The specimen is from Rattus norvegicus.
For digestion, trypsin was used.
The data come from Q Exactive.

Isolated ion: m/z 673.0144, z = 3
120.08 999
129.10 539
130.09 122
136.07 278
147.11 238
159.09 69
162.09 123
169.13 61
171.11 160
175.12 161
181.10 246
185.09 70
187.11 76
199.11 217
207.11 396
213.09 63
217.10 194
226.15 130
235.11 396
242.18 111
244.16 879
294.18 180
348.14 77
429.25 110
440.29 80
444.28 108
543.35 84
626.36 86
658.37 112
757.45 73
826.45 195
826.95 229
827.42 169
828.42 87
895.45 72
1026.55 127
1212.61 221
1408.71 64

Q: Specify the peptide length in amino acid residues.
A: It contains 19 residues.

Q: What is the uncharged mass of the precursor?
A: The calculation (m/z − 1.00728) × 3 returns 2016.021 Da.

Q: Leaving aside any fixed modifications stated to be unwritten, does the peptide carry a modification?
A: No, none.

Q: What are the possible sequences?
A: FSMPTLKGEGPDVDVSLPK (99%)

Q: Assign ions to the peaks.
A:
- 147.11: y1
- 244.16: y2
- 444.28: y4
- 543.35: y5
- 658.37: y6
- 757.45: y7
- 1026.55: y10
- 1212.61: y12
- 826.45: y16++
- 235.11: b2
- 129.10: y1-H2O
- 130.09: y1-NH3
- 226.15: y2-H2O
- 217.10: b2-H2O
- 348.14: b3-H2O
- 207.11: a2
- 171.11: internal-PT-CO
- 181.10: internal-PT-H2O
- 185.09: internal-PD-CO
- 187.11: internal-VS
- 199.11: internal-PT
- 213.09: internal-PD
- 242.18: internal-LK
- 120.08: immonium F
- 826.95: y16++ iso1

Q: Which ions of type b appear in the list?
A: b2.

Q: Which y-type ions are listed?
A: y1, y2, y4, y5, y6, y7, y10, y12 and y16.